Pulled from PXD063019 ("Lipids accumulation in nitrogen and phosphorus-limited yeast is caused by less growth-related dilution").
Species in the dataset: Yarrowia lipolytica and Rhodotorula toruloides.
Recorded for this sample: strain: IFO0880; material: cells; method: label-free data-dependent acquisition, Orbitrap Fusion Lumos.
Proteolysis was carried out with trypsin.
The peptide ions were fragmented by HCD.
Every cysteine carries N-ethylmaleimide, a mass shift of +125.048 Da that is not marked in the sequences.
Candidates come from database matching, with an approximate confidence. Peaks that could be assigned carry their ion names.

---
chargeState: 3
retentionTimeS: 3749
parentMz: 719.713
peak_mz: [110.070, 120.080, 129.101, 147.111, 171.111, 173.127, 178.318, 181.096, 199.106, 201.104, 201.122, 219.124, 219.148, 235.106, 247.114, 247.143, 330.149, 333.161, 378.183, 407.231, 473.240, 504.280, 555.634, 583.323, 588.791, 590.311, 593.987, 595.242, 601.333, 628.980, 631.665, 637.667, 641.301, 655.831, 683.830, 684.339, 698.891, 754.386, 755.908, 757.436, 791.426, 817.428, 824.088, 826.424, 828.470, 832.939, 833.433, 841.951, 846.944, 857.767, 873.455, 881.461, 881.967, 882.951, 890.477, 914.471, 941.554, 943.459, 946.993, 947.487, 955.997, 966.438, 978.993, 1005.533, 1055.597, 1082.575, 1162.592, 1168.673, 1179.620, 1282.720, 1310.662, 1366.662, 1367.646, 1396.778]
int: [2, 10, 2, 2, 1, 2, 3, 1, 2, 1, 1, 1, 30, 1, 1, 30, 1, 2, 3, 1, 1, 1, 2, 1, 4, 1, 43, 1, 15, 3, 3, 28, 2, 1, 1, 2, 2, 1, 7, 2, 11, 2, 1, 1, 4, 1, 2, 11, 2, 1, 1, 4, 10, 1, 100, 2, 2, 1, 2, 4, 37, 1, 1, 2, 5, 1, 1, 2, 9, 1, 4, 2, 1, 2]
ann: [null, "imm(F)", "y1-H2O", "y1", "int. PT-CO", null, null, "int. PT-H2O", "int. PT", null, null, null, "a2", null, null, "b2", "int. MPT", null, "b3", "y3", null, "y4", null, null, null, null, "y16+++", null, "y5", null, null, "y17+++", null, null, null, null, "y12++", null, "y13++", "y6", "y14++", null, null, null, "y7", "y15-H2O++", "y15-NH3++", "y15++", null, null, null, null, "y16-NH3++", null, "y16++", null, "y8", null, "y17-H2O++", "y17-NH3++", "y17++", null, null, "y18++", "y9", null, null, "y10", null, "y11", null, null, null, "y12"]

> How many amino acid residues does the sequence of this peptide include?
Residue count: 19.

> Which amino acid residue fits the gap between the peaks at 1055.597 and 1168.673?
The separation is 113.076, consistent with leucine or isoleucine (L/I) at residue mass 113.084.

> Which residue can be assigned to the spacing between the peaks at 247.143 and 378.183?
A gap of 131.040 fits methionine (M), residue mass 131.040.

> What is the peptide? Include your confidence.
- FVMPTANNNLNLARPPPYK 0.99